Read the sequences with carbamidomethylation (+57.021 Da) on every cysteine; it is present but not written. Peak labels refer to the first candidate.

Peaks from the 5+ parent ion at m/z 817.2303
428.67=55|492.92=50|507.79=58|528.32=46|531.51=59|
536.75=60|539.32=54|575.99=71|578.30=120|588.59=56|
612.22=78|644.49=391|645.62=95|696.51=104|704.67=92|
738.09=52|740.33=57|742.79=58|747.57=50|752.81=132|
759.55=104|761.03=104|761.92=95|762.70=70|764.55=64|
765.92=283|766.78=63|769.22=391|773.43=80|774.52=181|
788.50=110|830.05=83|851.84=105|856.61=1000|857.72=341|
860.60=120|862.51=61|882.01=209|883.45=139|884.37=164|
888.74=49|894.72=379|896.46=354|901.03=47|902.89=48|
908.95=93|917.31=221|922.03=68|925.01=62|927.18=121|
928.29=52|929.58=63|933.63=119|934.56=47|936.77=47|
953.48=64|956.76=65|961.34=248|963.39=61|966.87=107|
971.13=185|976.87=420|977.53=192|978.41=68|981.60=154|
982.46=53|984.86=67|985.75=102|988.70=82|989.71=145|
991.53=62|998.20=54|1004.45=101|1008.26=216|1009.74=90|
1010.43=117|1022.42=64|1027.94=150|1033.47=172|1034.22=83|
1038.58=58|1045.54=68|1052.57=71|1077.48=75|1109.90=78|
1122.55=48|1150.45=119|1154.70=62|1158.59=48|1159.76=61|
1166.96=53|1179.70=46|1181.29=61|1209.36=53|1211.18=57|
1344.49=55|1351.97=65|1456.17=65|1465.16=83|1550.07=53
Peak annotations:
  531.51 y5+
  644.49 y6+ +L
  759.55 y7+ +D
  856.61 y8+ +P
  1154.70 y11+ +VAK
  883.45 y16++
  774.52 y21+++
  696.51 b11++
  761.03 b12++ +E
  882.01 b14++ +Q(deam)L
  981.60 b16++ +AQ
  773.43 b19+++ +QQV
  1465.16 b24++
  976.87 b24+++
  1550.07 b26++ +VA
  1150.45 b9+ or b19-H2O++
  645.62 y6+ isotope
  857.72 y8+ isotope
ID: KIHEEEVRELQEQ(deam)LAQQQVHVEMDVAKPDLTAALR
Estimated confidence: tentative, 45%
Alternative assignments: KIHEEEVR(cit)ELQEQLAQQQVHVEMDVAKPDLTAALR (doubtful, 25%); KIHEEEVRELQ(deam)EQLAQQQVHVEMDVAKPDLTAALR (doubtful, 15%)
Positional isomers that this scan does not fully resolve.
From protein: Glial fibrillary acidic protein (GFAP, Q28115) | Precursor neutral mass: 4081.115 Da

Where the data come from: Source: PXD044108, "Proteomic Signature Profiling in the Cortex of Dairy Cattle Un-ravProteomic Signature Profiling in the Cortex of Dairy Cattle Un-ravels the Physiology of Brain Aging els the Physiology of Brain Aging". Material from Bos taurus was analysed. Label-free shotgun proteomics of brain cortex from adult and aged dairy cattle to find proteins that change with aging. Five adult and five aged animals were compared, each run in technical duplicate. Sample conditions: material: brain cortex; health: healthy; treatment: adult (7-12 years). Digestion was done with trypsin. Note that the data were acquired on LTQ Orbitrap with CID fragmentation. Expect fragment mass errors of up to 0.5 m/z.